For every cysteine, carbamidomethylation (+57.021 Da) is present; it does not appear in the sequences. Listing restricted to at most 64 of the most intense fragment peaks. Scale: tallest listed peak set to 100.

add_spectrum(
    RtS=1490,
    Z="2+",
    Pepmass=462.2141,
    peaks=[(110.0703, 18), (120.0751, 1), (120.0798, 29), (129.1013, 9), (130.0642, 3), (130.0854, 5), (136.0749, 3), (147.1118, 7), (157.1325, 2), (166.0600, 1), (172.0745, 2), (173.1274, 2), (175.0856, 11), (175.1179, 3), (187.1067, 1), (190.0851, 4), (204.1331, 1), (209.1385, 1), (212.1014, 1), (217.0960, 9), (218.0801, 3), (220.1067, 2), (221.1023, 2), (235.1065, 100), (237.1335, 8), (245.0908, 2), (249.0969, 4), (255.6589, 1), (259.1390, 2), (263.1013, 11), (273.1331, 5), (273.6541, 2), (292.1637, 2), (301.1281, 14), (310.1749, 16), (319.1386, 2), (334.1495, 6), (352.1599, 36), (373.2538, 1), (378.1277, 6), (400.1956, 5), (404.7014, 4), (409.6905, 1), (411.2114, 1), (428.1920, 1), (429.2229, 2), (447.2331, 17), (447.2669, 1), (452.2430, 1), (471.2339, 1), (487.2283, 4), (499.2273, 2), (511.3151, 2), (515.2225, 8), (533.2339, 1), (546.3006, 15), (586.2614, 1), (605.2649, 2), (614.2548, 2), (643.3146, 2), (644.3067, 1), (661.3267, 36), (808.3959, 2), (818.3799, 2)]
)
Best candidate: DFDVHYK, probability 99%
Modifications: none
Molecular formula: C43H58N10O13
Mass error: -5.2 ppm
Share of listed intensity explained: 82%
Backbone bonds with an ion: 6 of 6
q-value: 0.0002
Taxon: Flavobacterium johnsoniae
Stretches of unproven order: none
Fragment annotation: 235.1065 -> a2, 352.1599 -> internal DVH, 661.3267 -> y5, 120.0798 -> imm F, 110.0703 -> imm H, 447.2331 -> y3, 310.1749 -> y2, 546.3006 -> y4, 301.1281 -> internal HY, 263.1013 -> b2, 129.1013 -> y1-18, 515.2225 -> internal DVHY, 237.1335 -> internal VH, 147.1118 -> y1, 378.1277 -> b3, 273.1331 -> internal HY-28, 400.1956 -> internal VHY, 130.0854 -> y1-17, 404.7014 -> y6(2+), 136.0749 -> imm Y, 429.2229 -> y3-18, 808.3959 -> y6, 643.3146 -> y5-18, 499.2273 -> internal FDVH, 273.6541 -> y4(2+), 614.2548 -> b5, 245.0908 -> b2-18, 292.1637 -> y2-18, 209.1385 -> internal VH-28, 644.3067 -> y5-17, 586.2614 -> a5

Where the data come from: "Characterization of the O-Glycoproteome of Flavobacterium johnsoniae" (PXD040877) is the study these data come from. Sample source (organism): Flavobacterium johnsoniae UW101. The proteins underwent trypsin digestion. What were the spectra measured on? Orbitrap Fusion Lumos.